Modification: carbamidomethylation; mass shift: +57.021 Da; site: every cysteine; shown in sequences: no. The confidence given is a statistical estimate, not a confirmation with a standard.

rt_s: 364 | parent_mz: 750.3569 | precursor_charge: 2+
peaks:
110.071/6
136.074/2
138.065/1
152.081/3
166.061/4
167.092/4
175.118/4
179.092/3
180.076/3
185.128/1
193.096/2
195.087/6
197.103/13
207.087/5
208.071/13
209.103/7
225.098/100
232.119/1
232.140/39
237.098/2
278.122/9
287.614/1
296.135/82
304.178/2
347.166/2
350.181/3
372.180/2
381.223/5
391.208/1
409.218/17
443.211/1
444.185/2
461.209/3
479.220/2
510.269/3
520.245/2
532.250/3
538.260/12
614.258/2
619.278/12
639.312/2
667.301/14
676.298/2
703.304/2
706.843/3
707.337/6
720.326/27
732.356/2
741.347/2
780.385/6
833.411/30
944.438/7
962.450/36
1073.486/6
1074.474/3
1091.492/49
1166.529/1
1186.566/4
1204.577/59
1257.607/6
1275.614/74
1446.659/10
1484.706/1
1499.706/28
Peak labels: b2 = 225.098 | b3 = 296.135 | y12 = 1275.614 | y11 = 1204.577 | y10 = 1091.492 | y2 = 232.140 | y9 = 962.450 | y8 = 833.411 | p = 1499.706 | y7 = 720.326 | b4 = 409.218 | b6 = 667.301 | a2 = 197.103 | b5 = 538.260 | y6 = 619.278 | b3-18 = 278.122 | y9-18 = 944.438 | int(HA) = 209.103 | b7 = 780.385 | y12-18 = 1257.607 | imm H = 110.071 | y10-18 = 1073.486 | b2-18 = 207.087 | a4 = 381.223 | y1 = 175.118 | y11-18 = 1186.566 | y4 = 461.209 | y5 = 532.250 | y13^2+ = 706.843 | a5 = 510.269 | y10-17 = 1074.474 | y3 = 347.166 | y4-17 = 444.185 | a6 = 639.312 | y7-17 = 703.304 | b5-18 = 520.245 | p-18^2+ = 741.347 | b4-18 = 391.208 | int(ALEE) = 443.211 | int(AL) = 185.128
ID: SHALEELTSANDGR (confident, 99%)
PTMs: none | Chemical formula: C60H98N20O25 | Monoisotopic mass: 1498.7012 Da | Precursor error: -1.3 ppm | Matched intensity: 90% | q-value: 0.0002

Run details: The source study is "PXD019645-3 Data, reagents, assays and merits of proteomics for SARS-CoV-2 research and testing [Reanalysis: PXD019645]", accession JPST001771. Sample conditions: material: cells. The enzyme used for digestion was trypsin. Instrument of acquisition: Orbitrap Fusion Lumos.